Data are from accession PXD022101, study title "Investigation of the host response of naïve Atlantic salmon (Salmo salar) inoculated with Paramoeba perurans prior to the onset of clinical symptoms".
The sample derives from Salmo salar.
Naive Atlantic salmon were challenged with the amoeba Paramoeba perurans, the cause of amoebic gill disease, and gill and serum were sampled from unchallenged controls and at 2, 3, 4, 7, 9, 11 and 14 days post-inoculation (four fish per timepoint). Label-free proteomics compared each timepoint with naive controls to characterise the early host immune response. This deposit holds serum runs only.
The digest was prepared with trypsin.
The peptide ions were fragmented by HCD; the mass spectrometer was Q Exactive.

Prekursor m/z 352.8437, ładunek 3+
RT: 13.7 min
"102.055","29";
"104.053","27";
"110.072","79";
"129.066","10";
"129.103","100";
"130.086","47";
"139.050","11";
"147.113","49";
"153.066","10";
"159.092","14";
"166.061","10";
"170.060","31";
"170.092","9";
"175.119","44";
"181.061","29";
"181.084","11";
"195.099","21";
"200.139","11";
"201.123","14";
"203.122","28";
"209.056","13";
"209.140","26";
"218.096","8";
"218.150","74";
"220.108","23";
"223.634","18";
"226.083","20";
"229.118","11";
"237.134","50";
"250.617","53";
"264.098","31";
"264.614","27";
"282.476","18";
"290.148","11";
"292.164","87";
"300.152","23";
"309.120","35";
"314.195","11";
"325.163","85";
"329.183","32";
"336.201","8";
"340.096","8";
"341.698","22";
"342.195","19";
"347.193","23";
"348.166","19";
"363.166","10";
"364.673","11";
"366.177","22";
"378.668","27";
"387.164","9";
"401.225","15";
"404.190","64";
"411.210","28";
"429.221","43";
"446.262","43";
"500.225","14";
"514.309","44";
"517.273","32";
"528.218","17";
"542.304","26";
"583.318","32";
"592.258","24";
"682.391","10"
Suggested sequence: ENMVHVEAK (99%)
Chemical formula: C44H73N13O15S; Theoretical neutral mass: 1055.5070 Da; Precursor error: +2.2 ppm; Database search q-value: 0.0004; Organism: Salmo salar; Precursor neutral mass: 1055.509 Da
Fragment assignments:
- a1, 102.055
- M immonium, 104.053
- H immonium, 110.072
- y1-H2O, 129.103
- y1-NH3, 130.086
- y1, 147.113
- y2-H2O, 200.139
- y2-NH3, 201.123
- y2, 218.150
- y4 2+, 223.634
- b2-H2O, 226.083
- y5 2+, 292.164
- y3-H2O, 329.183
- VHV internal, 336.201
- y6 2+, 341.698
- y3, 347.193
- HVE-H2O internal, 348.166
- HVE internal, 366.177
- y4, 446.262
- y5, 583.318
- y6, 682.391
Probably mixed in: RGGASLINDR (3+, m/z 353.53): y1 175.119, y2 290.148, y3 404.190, b5 429.221, y4 517.273, b6 542.304